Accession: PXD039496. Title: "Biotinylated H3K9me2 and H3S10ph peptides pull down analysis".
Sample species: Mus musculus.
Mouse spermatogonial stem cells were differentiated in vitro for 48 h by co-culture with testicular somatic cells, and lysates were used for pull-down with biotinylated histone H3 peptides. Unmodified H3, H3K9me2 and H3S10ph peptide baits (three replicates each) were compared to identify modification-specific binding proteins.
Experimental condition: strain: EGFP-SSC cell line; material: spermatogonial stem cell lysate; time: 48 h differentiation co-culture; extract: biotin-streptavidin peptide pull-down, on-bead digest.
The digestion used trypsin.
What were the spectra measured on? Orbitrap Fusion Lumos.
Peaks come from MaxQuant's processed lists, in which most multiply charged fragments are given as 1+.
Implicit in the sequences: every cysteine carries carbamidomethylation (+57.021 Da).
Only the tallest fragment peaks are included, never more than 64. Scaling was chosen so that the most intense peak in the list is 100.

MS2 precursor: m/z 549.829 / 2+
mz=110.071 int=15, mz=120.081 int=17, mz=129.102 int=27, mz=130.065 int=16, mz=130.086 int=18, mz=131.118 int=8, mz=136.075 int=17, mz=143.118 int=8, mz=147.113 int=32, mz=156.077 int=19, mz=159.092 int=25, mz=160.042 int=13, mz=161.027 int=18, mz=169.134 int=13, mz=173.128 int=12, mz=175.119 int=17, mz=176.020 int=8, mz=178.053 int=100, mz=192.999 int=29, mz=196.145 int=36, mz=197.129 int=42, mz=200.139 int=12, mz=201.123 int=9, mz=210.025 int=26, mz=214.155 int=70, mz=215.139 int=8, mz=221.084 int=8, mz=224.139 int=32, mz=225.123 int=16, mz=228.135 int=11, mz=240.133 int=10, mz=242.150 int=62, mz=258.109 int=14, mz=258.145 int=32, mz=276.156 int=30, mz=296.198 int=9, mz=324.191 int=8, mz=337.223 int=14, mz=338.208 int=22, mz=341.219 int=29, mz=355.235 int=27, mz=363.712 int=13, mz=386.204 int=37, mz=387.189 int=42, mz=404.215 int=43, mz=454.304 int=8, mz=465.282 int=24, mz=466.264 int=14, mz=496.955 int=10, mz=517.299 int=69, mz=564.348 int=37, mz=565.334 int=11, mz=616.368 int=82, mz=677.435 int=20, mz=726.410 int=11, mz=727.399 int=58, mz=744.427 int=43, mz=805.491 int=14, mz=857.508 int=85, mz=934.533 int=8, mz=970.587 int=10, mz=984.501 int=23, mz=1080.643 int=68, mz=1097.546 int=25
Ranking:
* QLLQVIQEK (0.99)
Chemical formula: C49H87N13O15; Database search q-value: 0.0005; Species: Mus musculus
Peak labels:
mz=110.071 int=15 unassigned, mz=120.081 int=17 unassigned, mz=129.102 int=27 y1-H2O, mz=130.065 int=16 unassigned, mz=130.086 int=18 y1-NH3, mz=131.118 int=8 unassigned, mz=136.075 int=17 unassigned, mz=143.118 int=8 unassigned, mz=147.113 int=32 y1, mz=156.077 int=19 unassigned, mz=159.092 int=25 unassigned, mz=160.042 int=13 unassigned, mz=161.027 int=18 unassigned, mz=169.134 int=13 unassigned, mz=173.128 int=12 unassigned, mz=175.119 int=17 unassigned, mz=176.020 int=8 unassigned, mz=178.053 int=100 unassigned, mz=192.999 int=29 unassigned, mz=196.145 int=36 unassigned, mz=197.129 int=42 unassigned, mz=200.139 int=12 internal-QV-CO, mz=201.123 int=9 unassigned, mz=210.025 int=26 unassigned, mz=214.155 int=70 a2, mz=215.139 int=8 unassigned, mz=221.084 int=8 unassigned, mz=224.139 int=32 b2-H2O, mz=225.123 int=16 b2-NH3, mz=228.135 int=11 internal-QV, mz=240.133 int=10 unassigned, mz=242.150 int=62 b2, mz=258.109 int=14 internal-QE, mz=258.145 int=32 y2-H2O, mz=276.156 int=30 y2, mz=296.198 int=9 unassigned, mz=324.191 int=8 unassigned, mz=337.223 int=14 b3-H2O, mz=338.208 int=22 b3-NH3, mz=341.219 int=29 internal-LQV, mz=355.235 int=27 b3, mz=363.712 int=13 y6-H2O++, mz=386.204 int=37 y3-H2O, mz=387.189 int=42 y3-NH3, mz=404.215 int=43 y3, mz=454.304 int=8 internal-LLQV, mz=465.282 int=24 b4-H2O, mz=466.264 int=14 b4-NH3, mz=496.955 int=10 unassigned, mz=517.299 int=69 y4, mz=564.348 int=37 b5-H2O, mz=565.334 int=11 b5-NH3, mz=616.368 int=82 y5, mz=677.435 int=20 b6-H2O, mz=726.410 int=11 y6-H2O, mz=727.399 int=58 y6-NH3, mz=744.427 int=43 y6, mz=805.491 int=14 b7-H2O, mz=857.508 int=85 y7, mz=934.533 int=8 b8-H2O, mz=970.587 int=10 y8, mz=984.501 int=23 unassigned, mz=1080.643 int=68 unassigned, mz=1097.546 int=25 unassigned